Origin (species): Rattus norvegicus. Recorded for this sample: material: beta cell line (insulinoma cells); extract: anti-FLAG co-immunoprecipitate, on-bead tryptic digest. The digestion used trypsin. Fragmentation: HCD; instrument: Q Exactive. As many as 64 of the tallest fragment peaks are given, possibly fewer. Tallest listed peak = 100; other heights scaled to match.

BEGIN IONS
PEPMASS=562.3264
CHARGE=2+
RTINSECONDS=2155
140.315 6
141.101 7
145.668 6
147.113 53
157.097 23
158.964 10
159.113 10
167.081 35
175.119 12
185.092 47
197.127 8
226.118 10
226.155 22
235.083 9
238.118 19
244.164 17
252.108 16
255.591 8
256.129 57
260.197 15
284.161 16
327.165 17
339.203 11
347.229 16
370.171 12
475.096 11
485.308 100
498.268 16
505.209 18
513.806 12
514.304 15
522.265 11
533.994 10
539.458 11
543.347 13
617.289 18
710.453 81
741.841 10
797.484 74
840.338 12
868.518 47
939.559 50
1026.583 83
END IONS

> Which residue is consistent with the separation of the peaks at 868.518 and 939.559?
The gap amounts to 71.041; the matching residue is alanine (A) at residue mass 71.037.

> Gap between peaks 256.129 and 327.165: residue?
Between the peaks lies a gap of 71.036, matching alanine (A), for which the residue mass is 71.037.

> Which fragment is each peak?
mz,ion
147.113,y1 +K
260.197,y2 +L
485.308,y5 +PGA
710.453,y7 +PK
797.484,y8 +S
868.518,y9 +A
939.559,y10 +A
1026.583,y11 +S
513.806,y11^2
185.092,b2 +PS
256.129,b3 +A
327.165,b4 +A
167.081,b2-H2O
238.118,b3-H2O
157.097,a2
226.118,int(PGA)
226.155,int(PK)
339.203,int(PGAL)
514.304,y11^2 isotope

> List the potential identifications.
PSAASPKPGALK
Assignment confidence: 99%

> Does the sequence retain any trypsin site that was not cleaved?
There are none.

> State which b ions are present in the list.
b2, b3 and b4.